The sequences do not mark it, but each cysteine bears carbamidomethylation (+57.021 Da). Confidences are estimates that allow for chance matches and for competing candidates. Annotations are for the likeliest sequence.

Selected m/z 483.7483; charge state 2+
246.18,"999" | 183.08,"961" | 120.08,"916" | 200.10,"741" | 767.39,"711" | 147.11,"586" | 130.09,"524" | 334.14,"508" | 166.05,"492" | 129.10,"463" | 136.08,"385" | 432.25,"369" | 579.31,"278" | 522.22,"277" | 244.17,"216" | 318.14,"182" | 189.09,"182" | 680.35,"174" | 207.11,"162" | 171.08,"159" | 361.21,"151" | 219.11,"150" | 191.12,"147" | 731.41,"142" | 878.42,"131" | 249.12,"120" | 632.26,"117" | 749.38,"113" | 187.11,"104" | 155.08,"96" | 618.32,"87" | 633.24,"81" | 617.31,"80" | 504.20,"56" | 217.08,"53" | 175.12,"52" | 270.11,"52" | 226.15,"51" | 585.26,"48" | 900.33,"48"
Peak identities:
y1 +K	147.11
y2 +V	246.18
y3 +D	361.21
y4 +A	432.25
y5 +F	579.31
y6 +T	680.35
y7 +S	767.39
b2 +AQ	200.10
y1-H2O	129.10
y1-NH3	130.09
y7-H2O	749.38
y8-NH3	878.42
b2-NH3	183.08
b3-NH3	270.11
internal ST-H2O	171.08
internal ST	189.09
internal FA-CO	191.12
internal FA	219.11
internal TF	249.12
internal FAD	334.14
immonium F	120.08
First choice: AQSTFADVK - almost certain
PTMs: none; Elemental formula: C42H67N11O15; Theoretical neutral mass: 965.4818 Da; Error: +0.2 ppm; Bonds covered: 7 of 8; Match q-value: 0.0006; Protein's organism: Enterococcus faecalis; Observed mass: 965.482 Da

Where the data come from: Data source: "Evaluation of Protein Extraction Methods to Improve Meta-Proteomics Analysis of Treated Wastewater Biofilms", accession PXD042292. The sample was digested using trypsin. The mass spectrometer was Q Exactive HF.